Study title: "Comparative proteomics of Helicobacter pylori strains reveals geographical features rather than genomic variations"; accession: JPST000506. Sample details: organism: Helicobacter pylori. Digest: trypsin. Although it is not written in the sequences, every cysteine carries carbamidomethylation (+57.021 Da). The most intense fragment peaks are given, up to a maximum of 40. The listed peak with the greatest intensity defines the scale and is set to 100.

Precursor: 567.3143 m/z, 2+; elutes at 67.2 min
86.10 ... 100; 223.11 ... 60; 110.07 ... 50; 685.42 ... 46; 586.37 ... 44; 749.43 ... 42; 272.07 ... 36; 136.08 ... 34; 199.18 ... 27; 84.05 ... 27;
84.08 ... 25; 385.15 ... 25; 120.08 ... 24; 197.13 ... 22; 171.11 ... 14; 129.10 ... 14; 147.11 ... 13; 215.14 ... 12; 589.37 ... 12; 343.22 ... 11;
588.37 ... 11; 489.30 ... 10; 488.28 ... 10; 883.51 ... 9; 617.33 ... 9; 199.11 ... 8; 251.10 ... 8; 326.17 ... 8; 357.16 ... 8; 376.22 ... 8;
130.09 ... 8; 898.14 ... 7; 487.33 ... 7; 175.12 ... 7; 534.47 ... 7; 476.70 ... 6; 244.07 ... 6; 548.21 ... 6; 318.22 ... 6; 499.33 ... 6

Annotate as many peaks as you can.
147.11 y1 +K, 376.22 y4 +TAG, 489.30 y5 +L, 588.37 y6 +V, 685.42 y7 +P, 343.22 y7^2, 883.51 y9 +PT, 251.10 b2 +SY, 129.10 y1-H2O, 130.09 y1-NH3, 223.11 a2, 171.11 internal PT-CO, 197.13 internal PV, 199.11 internal PT, 215.14 internal LT, 84.08 imm(K-NH3), 86.10 imm(L/I), 136.08 imm(Y)

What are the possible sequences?
SYPTPVLTAGK
Confidence: 0.99
Close rivals: n/a

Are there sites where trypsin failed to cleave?
The peptide contains none.

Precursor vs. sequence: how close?
Against the calculated m/z of 567.3137, the error is +1.1 ppm.